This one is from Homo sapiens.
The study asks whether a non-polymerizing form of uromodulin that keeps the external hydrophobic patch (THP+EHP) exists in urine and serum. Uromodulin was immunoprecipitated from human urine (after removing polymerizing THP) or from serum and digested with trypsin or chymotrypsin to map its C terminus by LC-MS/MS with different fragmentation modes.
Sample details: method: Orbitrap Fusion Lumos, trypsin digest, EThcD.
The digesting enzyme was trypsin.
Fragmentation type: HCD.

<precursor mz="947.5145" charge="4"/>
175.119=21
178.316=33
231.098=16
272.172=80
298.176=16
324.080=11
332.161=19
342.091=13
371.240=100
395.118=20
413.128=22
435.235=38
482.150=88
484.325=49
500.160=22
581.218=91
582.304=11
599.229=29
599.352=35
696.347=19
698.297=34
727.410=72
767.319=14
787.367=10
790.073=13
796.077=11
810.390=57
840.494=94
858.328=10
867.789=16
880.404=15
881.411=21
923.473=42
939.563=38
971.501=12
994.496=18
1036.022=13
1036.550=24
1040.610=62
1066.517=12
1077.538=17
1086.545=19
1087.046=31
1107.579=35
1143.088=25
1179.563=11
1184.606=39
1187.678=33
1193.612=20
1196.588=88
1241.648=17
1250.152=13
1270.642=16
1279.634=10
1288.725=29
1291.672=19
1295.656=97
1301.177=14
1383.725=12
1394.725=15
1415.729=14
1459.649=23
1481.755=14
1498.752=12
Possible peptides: {"TEVSNNHVLIYLDKVTN(+0.98)ETLTLTFTVLQDIPVR": "90%"}
Theoretical neutral mass: 3786.0091 Da; Bond coverage: 22 of 32; From protein: Alpha-2-macroglobulin (A2M, Q7SIH1); Residues: 1444-1476; Species: Bos taurus; Order taken from the database: T1-E2, V3-V8, K14-N17, P31-V32
Fragment annotation: 175.12 -> y1 | 371.24 -> y3 | 484.33 -> y4 | 599.35 -> y5 | 727.41 -> y6 | 840.49 -> y7 | 939.56 -> y8 | 1040.61 -> y9 | 1187.68 -> y10 | 1288.73 -> y11 | 231.10 -> b2 | 881.41 -> b8 | 994.50 -> b9 | 1107.58 -> b10 | 1270.64 -> b11 | 1383.73 -> b12 | 1498.75 -> b13 | 971.50 -> b17^2 | 1036.02 -> b18^2 | 1086.55 -> b19^2 | 1143.09 -> b20^2 | 1193.61 -> b21^2 | 796.08 -> b21^3 | 1250.15 -> b22^2 | 1077.54 -> b19-H2O^2 | 1184.61 -> b21-H2O^2 | 1241.65 -> b22-NH3^2 | 1291.67 -> b23-H2O^2 | 1415.73 -> b25-H2O^2 | 1087.05 -> b19^2+i